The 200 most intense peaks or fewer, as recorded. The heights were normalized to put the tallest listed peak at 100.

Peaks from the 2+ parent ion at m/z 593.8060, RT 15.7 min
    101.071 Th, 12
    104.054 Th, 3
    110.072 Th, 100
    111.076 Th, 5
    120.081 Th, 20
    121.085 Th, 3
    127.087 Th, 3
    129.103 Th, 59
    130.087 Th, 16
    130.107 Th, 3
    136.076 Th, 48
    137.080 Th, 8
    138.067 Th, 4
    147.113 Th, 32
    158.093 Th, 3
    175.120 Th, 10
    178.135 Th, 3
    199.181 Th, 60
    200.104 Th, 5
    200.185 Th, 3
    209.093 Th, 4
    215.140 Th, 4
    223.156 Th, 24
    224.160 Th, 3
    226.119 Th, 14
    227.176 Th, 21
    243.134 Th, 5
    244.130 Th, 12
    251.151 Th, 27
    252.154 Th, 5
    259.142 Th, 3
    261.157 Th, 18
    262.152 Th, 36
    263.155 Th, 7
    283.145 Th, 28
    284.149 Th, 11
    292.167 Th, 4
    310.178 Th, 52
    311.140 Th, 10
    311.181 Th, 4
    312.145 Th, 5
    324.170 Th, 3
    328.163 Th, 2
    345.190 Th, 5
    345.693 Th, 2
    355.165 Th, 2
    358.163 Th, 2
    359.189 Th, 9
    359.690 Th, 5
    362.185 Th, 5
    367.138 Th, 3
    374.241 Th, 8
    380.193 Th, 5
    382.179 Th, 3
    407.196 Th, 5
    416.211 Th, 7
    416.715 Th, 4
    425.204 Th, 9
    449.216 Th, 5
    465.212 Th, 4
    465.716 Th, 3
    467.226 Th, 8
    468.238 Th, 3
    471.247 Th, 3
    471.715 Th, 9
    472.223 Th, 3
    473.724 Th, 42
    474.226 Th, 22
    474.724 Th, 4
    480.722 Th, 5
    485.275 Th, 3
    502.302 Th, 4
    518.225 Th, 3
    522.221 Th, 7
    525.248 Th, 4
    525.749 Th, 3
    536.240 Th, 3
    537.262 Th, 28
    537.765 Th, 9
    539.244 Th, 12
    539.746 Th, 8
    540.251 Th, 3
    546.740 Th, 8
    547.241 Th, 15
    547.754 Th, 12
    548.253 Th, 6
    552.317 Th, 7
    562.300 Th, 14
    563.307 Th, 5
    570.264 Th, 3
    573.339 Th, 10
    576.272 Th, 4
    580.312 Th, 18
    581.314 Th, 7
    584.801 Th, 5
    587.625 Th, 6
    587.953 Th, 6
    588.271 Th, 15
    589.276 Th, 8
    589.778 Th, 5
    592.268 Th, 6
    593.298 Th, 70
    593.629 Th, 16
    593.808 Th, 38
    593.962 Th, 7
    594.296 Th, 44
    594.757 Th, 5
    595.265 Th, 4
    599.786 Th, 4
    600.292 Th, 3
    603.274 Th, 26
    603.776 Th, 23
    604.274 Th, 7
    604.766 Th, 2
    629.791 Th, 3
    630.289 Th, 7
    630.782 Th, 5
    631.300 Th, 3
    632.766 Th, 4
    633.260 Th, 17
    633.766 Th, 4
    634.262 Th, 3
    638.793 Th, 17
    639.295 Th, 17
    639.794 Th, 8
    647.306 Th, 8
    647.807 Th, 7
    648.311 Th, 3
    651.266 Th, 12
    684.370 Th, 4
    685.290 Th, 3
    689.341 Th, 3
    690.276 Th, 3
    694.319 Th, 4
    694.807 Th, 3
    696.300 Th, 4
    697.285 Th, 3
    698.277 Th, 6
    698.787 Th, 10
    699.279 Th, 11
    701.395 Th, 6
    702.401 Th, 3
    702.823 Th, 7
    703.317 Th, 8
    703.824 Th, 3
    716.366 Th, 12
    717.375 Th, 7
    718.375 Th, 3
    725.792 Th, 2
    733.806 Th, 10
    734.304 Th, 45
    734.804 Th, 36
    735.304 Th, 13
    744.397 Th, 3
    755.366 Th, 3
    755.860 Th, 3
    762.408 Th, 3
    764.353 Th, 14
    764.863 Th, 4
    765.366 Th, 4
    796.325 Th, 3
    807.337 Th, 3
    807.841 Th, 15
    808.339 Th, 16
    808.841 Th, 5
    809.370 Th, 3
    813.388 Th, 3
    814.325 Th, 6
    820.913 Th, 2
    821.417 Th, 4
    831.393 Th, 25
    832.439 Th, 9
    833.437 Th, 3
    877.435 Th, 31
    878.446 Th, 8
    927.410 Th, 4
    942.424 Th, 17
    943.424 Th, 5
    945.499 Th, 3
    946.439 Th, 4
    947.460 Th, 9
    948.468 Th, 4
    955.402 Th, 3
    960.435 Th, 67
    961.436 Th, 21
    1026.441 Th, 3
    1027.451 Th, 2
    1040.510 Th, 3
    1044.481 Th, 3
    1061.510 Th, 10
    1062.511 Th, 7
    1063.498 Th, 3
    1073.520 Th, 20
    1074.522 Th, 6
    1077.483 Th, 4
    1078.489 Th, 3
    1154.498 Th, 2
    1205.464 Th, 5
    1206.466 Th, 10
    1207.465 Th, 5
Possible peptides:
* LLEDKYDYK [99%]
Theoretical neutral mass: 1185.5918 Da | Mass error: +4.8 ppm | Intensity explained: 32% | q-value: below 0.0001 | From protein: Argininosuccinate synthase (argG, P61527) | Position in protein: 22-30 | Taxon: Methanococcus maripaludis | Order taken from the database: none
Ions assigned:
y1: 147.113
y2: 310.178
y3: 425.204
y4: 588.271
y5: 716.366
y6: 831.393
y7: 960.435
y7²⁺: 480.722
y8: 1073.520
y8²⁺: 537.262
b2: 227.176
b4: 471.247
b6: 762.408
b7: 877.435
y1-H2O: 129.103
y1-NH3: 130.087
y2-H2O: 292.167
y3-H2O: 407.196
y4-H2O: 570.264
y6-H2O: 813.388
y7-H2O: 942.424
y7-H2O²⁺: 471.715
b6-H2O: 744.397
a2: 199.181
p-H2O²⁺: 584.801
p²⁺: 593.808
int LED: 358.163
int DKYD: 522.221
int EDKY: 536.240
imm(Y): 136.076
y1-H2O+i: 130.107
imm(Y)+i: 137.080
a2+i: 200.185
y2+i: 311.181
y8²⁺+i: 537.765
y4+i: 589.276
b7+i: 878.446
y7-H2O+i: 943.424
y7+i: 961.436
y8+i: 1074.522
Another precursor seems to contribute: HLESLHNDMQAQLNK, charge 3, m/z 593.29; its peaks: b2 251.151, y2 261.157, y3 374.241, b3 380.193, b4 467.226, y4 502.302, y5 573.339, b5 580.312, y6 701.395, b6 717.375, y7 832.439, b8 946.439, y8 947.460, y9 1061.510, b9 1077.483

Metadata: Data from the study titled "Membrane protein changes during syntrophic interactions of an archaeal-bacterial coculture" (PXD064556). Species listed for the study: Nitratidesulfovibrio vulgaris str. Hildenborough and Methanococcus maripaludis S2. The study examines how membrane proteins change when the methanogenic archaeon Methanococcus maripaludis grows in syntrophic coculture with the bacterium Desulfovibrio vulgaris. Monocultures of each partner and cocultures were grown anaerobically in CCMA medium to stationary phase, in 5 biological replicates each, and analysed by label-free proteomics. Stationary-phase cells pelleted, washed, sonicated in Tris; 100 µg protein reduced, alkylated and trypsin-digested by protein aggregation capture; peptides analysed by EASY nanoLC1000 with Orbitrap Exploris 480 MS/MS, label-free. Sample details: material: whole cells; medium: CCMA medium, anaerobic, 37 °C; time: stationary phase. The digest was prepared with trypsin. Note that the data were acquired on Orbitrap Exploris 480 with HCD fragmentation.